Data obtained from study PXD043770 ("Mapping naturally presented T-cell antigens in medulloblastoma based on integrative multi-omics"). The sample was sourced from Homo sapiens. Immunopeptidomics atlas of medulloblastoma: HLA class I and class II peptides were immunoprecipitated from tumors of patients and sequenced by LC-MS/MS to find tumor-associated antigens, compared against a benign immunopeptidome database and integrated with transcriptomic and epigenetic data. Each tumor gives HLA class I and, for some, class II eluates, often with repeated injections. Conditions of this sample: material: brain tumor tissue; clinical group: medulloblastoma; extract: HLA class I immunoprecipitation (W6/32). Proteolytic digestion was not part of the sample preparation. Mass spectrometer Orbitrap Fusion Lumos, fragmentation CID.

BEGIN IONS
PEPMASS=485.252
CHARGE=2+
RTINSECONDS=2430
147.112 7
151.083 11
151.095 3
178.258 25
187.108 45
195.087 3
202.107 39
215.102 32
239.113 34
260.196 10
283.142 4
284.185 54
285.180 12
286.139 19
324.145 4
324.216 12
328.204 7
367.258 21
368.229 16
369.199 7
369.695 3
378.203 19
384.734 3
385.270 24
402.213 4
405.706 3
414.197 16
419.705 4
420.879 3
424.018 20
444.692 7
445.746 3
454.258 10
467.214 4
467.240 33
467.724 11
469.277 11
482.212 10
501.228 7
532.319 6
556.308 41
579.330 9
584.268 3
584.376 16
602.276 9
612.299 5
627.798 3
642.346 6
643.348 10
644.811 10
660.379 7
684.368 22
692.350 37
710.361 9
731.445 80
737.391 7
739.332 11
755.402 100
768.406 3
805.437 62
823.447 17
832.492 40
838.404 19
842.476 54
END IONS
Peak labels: y3 at 368.229; y4 at 469.277; y5 at 556.308; y6 at 684.368; y7 at 755.402; y7²⁺ at 378.203; b2 at 215.102; b3 at 286.139; b4 at 414.197; b5 at 501.228; b6 at 602.276; b7 at 739.332; b8 at 838.404; b8²⁺ at 419.705; y7-H2O at 737.391; y7-H2O²⁺ at 369.199; y7-NH3²⁺ at 369.695; b6-H2O at 584.268; a2 at 187.108
Assignment: DVAQSTHVL (confidence 0.99)
Modified residues: none | Theoretical neutral mass: 968.4927 Da | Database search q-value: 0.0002